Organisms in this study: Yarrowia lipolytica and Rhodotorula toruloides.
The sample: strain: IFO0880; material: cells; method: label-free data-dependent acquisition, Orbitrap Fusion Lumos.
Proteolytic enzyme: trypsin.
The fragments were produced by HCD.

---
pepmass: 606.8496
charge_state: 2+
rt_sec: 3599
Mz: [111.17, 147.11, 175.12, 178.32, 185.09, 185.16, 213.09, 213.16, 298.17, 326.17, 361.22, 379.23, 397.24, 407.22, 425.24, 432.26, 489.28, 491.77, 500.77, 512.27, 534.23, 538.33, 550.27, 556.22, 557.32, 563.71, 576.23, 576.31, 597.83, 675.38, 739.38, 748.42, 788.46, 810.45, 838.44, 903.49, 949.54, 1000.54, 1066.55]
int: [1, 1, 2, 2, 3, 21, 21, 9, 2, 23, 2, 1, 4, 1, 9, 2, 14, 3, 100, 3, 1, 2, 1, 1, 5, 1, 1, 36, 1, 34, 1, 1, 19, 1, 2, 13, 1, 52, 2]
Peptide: VLPDIVSGAVSR [0.99]
Modified residues: none
Elemental formula: C53H93N15O17
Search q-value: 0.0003
Measured neutral mass: 1211.685 Da
Stretches of unproven order: V10-S11
Annotated peaks: 500.77 -> y10^2; 1000.54 -> y10; 576.31 -> y6; 675.38 -> y7; 326.17 -> int LPD; 213.09 -> int PD; 185.16 -> a2; 788.46 -> y8; 489.28 -> y5; 903.49 -> y9; 425.24 -> b4; 213.16 -> b2; 557.32 -> y11^2; 397.24 -> a4; 185.09 -> int PD-CO; 491.77 -> y10-H2O^2; 512.27 -> int PDIVS; 175.12 -> y1; 361.22 -> y3; 538.33 -> b5; 432.26 -> y4